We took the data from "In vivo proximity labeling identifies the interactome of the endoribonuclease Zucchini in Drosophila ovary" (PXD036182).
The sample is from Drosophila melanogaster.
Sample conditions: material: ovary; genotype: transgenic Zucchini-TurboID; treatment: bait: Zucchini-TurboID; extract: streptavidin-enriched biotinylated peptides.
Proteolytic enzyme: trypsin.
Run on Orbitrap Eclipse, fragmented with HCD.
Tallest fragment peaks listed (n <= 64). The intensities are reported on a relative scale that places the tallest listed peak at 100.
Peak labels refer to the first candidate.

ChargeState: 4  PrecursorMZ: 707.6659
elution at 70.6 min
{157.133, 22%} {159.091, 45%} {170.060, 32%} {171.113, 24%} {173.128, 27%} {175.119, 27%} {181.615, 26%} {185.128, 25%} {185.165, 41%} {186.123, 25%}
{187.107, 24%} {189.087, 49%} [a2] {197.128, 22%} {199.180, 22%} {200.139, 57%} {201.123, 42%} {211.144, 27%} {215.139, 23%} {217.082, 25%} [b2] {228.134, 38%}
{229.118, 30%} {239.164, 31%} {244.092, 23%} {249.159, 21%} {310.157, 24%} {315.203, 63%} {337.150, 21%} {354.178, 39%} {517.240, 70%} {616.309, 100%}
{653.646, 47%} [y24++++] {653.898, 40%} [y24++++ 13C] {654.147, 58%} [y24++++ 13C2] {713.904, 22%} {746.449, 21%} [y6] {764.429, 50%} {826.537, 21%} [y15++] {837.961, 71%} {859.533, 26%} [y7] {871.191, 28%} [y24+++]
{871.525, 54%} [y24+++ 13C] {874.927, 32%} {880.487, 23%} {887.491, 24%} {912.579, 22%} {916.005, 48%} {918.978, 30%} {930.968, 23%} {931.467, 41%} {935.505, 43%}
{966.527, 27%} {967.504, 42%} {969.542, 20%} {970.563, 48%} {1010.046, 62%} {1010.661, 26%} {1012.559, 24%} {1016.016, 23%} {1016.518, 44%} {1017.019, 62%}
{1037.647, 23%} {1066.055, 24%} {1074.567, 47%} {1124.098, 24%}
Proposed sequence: DTPDNLVIHGNLAVLGLLLLKQQSKK (60%); or something unlisted (40%)
Measured neutral mass: 2826.634 Da